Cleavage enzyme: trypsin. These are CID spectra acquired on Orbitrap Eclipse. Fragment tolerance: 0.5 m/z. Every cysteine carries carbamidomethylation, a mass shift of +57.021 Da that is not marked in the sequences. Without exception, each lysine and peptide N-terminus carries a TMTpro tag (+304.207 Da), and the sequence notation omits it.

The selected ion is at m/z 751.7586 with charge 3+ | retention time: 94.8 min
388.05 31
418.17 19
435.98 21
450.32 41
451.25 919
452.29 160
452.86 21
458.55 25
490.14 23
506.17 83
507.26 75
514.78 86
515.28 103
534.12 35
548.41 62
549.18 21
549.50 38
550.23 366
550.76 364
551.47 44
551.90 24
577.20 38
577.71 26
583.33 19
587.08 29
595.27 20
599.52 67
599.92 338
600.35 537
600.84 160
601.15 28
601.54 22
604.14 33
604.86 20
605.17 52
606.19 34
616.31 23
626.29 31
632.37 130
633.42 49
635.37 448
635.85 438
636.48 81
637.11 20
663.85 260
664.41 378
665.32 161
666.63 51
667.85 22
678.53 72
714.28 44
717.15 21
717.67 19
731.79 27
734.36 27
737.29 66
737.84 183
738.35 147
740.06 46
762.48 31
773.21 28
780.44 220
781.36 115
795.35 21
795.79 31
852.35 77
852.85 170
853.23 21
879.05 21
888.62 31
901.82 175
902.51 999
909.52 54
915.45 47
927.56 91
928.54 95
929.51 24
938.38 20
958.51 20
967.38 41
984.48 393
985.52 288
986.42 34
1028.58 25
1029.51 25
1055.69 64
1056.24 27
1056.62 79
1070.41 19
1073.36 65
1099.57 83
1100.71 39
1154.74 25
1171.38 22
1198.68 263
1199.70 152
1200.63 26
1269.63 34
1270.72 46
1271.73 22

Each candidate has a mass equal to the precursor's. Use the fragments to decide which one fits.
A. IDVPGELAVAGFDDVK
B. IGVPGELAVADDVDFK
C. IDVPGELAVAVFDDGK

A
Matching the b and y ions to the spectrum gives 18 for A, 3 for B and 15 for C.

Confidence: very strong, 99%
Ions assigned: 451.25 (y1), 600.35 (b9++), 635.37 (b10++), 984.48 (y6), 550.76 (b8++), 985.52 (y6 iso1), 1198.68 (b9), 663.85 (b11++), 780.44 (y4), 737.84 (b12++), 901.82 (b15++), 452.29 (y1 iso1), 1199.70 (b9 iso1), 632.37 (b3), 781.36 (y4 iso1), 515.28 (b2-H2O), 927.56 (y5), 514.78 (b7++), 1099.57 (b8), 633.42 (b3 iso1), 915.45 (b6), 1100.71 (b8 iso1), 1269.63 (b10), 734.36 (y11++), 1028.58 (b7), 418.17 (b1)